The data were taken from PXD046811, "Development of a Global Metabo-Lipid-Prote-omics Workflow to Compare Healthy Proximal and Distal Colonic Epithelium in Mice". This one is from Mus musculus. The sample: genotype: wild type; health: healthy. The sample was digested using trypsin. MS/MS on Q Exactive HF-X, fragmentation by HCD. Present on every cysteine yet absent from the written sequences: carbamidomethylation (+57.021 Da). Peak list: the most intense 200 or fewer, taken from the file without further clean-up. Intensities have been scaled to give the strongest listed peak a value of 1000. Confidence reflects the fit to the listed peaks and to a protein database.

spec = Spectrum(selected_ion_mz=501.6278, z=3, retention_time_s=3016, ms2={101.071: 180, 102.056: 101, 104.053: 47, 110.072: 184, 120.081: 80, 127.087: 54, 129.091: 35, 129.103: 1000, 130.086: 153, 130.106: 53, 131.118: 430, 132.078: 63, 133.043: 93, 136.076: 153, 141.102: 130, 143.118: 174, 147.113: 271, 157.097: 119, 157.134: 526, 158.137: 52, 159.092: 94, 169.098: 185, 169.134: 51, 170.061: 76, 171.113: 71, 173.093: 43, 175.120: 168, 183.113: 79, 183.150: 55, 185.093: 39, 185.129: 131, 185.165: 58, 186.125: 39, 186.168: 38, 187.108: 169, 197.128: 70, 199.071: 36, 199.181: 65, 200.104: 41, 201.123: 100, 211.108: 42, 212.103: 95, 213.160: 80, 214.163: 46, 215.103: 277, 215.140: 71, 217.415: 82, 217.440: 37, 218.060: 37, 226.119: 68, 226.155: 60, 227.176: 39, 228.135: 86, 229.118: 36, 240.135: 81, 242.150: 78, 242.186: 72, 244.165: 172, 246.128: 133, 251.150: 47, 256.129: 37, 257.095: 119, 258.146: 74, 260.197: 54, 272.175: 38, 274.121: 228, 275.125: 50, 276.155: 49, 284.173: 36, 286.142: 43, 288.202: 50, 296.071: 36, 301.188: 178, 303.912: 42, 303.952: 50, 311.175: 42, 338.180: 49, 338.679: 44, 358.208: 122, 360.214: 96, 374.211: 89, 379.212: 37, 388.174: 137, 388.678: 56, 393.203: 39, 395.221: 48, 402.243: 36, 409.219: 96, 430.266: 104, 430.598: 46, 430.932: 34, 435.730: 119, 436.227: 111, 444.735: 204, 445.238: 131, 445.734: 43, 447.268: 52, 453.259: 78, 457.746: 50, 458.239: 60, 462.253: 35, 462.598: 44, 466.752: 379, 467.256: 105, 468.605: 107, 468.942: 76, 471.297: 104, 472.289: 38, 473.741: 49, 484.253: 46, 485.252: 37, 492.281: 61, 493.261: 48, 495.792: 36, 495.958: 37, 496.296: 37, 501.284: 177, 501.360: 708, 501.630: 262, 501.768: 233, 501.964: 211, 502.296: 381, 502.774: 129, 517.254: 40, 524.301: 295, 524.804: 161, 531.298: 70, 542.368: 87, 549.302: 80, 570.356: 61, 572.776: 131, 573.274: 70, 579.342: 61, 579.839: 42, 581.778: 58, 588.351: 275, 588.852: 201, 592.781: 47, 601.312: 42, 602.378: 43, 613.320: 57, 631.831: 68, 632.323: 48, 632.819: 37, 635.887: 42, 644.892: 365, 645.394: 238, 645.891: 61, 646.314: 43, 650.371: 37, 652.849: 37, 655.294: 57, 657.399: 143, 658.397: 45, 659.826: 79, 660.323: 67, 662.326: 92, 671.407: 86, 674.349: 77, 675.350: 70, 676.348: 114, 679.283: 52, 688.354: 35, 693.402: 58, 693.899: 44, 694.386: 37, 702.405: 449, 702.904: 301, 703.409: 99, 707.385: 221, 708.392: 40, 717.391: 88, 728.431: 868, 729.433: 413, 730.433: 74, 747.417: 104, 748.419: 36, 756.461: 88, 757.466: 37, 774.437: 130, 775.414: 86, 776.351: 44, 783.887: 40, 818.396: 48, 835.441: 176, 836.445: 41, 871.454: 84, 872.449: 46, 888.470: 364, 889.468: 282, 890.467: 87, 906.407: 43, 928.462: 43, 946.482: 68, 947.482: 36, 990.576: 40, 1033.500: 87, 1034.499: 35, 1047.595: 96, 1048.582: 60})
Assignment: VDLKGPHVDLKGPK
Match confidence: almost certain, 99%
Lower-ranked matches: n/a
Formula: C68H115N19O19 | Calculated monoisotopic mass: 1501.8617 Da | Precursor error: -0.1 ppm | Explained intensity: 33% | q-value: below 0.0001 | Taxon: Mus musculus
Assigned peaks:
110.072 → H immonium
129.103 → y1-H2O
130.086 → y1-NH3
130.106 → y1-H2O 13C
147.113 → y1
187.108 → a2
215.103 → b2
226.155 → y2-H2O
244.165 → y2
301.188 → y3
374.211 → b7^2+
430.266 → y12^3+
430.598 → y12^3+ 13C
430.932 → y12^3+ 13C2
447.268 → y8^2+
468.605 → y13^3+
468.942 → y13^3+ 13C
495.792 → y9^2+
495.958 → precursor-NH3^3+
496.296 → precursor-NH3^3+ 13C
501.630 → precursor^3+
501.964 → precursor^3+ 13C
502.296 → precursor^3+ 13C2
524.301 → y10^2+
524.804 → y10^2+ 13C
542.368 → y5
579.342 → y11-H2O^2+
579.839 → y11-H2O^2+ 13C
588.351 → y11^2+
588.852 → y11^2+ 13C
635.887 → y12-H2O^2+
644.892 → y12^2+
645.394 → y12^2+ 13C
645.891 → y12^2+ 13C2
657.399 → y6
658.397 → y6 13C
693.402 → y13-H2O^2+
693.899 → y13-H2O^2+ 13C
702.405 → y13^2+
702.904 → y13^2+ 13C
703.409 → y13^2+ 13C2
747.417 → b7
748.419 → b7 13C
756.461 → y7
757.466 → y7 13C
990.576 → y9
1047.595 → y10
Likely interfering peptide: ALGVESGGGLSQYHK (3+, m/z 501.59): b2 185.129, b3 242.150, y2 284.173, y5 662.326, y6 775.414, y9 946.482